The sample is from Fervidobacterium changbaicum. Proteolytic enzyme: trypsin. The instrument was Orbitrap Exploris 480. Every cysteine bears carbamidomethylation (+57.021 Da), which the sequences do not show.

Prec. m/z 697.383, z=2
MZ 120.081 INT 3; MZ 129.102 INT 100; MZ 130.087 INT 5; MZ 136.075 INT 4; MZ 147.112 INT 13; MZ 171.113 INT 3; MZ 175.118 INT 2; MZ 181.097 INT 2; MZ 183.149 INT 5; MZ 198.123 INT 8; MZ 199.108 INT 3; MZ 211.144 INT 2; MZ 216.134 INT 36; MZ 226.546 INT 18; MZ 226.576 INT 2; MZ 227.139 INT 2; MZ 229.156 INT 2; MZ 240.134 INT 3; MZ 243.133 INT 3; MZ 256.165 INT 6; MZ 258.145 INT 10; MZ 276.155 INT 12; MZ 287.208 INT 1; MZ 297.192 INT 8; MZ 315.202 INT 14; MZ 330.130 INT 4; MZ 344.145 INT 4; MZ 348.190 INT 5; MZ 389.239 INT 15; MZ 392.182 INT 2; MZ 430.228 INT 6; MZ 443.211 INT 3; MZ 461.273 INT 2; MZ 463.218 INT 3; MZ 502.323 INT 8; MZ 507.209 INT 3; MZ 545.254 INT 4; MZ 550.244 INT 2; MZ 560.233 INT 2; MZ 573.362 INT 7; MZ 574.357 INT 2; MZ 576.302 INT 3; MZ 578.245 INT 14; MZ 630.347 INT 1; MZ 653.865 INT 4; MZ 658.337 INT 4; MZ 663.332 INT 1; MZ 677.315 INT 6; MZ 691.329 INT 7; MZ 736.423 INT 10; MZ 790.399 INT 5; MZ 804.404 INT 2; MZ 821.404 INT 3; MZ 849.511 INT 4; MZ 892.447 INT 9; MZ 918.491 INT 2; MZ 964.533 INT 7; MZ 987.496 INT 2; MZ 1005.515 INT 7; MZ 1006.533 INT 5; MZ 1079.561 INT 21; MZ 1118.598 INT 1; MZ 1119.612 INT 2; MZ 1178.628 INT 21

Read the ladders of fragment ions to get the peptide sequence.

With a charge of 2+, the precursor at m/z 697.383 amounts to 1392.751 Da as a neutral molecule.

The y series goes from the C-terminus, and its starting value is water plus a proton (19.018):
y1 147.112: +128.094 = K
y2 276.155: +129.043 = E
y3 389.239: +113.084 = L/I
y4 502.323: +113.084 = L/I
y5 573.362: +71.039 = A
y6 736.423: +163.061 = Y
y7 849.511: +113.088 = L/I
y8 964.533: +115.022 = D
y9 1079.561: +115.028 = D
y10 1178.628: +99.067 = V
Remainder from the last y ion to MH+: 215.13 = a gap that fits K + S (order open)

Starting from a proton (1.007), the b series reads from the N-terminus:
b2 216.134: +215.127 = a gap that fits K + S (order open)
b3 315.202: +99.068 = V
b4 430.228: +115.026 = D
b5 545.254: +115.026 = D
b6 658.337: +113.083 = L/I
b7 821.404: +163.067 = Y
b8 892.447: +71.043 = A
b9 1005.515: +113.068 = L/I
b10 1118.598: +113.083 = L/I
End of the b ladder to MH+ - H2O: 257.15 = a gap that fits E + K, or R + T (order open)

Together the steps give {215.127}VDDLYALLEK, with each open stretch written as its mass. L stands for leucine or isoleucine, which have the same mass.

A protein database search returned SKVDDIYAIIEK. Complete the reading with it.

215.127: SK, 215.127 by calculation
Its calculated mass is 1392.750 Da, and the precursor gives 1392.751.

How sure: very high
Interpreted peaks: y1-H2O at 129.102, y1-NH3 at 130.087, imm Y at 136.075, y1 at 147.112, b2-H2O at 198.123, b2-NH3 at 199.108, b2 at 216.134, int. IE at 243.133, y2-H2O at 258.145, y2 at 276.155, a3 at 287.208, b3-H2O at 297.192, b3 at 315.202, int. VDD at 330.130, int. DDI at 344.145, int. IYA at 348.190, y3 at 389.239, int. DIY at 392.182, b4 at 430.228, int. VDDI at 443.211, int. IYAI at 461.273, int. DIYA at 463.218, y4 at 502.323, int. DDIY at 507.209, b5 at 545.254, y5 at 573.362, a6 at 630.347, y11(2+) at 653.865, b6 at 658.337, y6 at 736.423, b7 at 821.404, y7 at 849.511, b8 at 892.447, y8 at 964.533, b9 at 1005.515, y9 at 1079.561, b10 at 1118.598, b10 13C at 1119.612, y10 at 1178.628